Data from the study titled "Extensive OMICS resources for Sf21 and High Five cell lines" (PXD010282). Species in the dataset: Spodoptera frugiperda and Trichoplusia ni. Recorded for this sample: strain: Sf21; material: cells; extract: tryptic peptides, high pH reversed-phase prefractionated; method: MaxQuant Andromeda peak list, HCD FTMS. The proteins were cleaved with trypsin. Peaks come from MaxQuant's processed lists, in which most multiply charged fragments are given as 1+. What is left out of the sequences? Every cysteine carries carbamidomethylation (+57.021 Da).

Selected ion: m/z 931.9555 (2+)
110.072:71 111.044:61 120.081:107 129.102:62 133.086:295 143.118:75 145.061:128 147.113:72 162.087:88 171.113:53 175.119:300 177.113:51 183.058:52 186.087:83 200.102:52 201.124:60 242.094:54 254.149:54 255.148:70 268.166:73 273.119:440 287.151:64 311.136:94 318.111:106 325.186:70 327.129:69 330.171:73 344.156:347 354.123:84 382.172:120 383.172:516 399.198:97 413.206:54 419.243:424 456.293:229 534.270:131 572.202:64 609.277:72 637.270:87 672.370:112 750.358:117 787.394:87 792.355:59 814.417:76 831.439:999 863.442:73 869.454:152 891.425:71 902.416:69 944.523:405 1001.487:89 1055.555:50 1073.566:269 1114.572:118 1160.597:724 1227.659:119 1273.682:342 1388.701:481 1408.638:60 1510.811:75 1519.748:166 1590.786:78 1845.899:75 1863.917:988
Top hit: SGQAMDLSELPTVDMIR, 99%
Formula: C77H131N21O28S2
Theoretical neutral mass: 1861.8914 Da
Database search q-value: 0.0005
Neutral mass: 1861.896 Da
Residues the ladder does not order: S1-G2, P11-V13, M15-I16
Fragment matches: y1 (175.12) | y3 (419.24) | y4 (534.27) | y7 (831.44) | y8 (944.52) | y9 (1073.57) | y10 (1160.60) | y11 (1273.68) | y12 (1388.70) | y13 (1519.75) | y14 (1590.79) | b2 (145.06) | b3 (273.12) | b4 (344.16) | y7-17 (814.42) | y9-18 (1055.56) | b4-17 (327.13) | internal GQ (186.09) | internal QA (200.10) | internal LS (201.12) | internal AMD (318.11) | internal PTVD (413.21)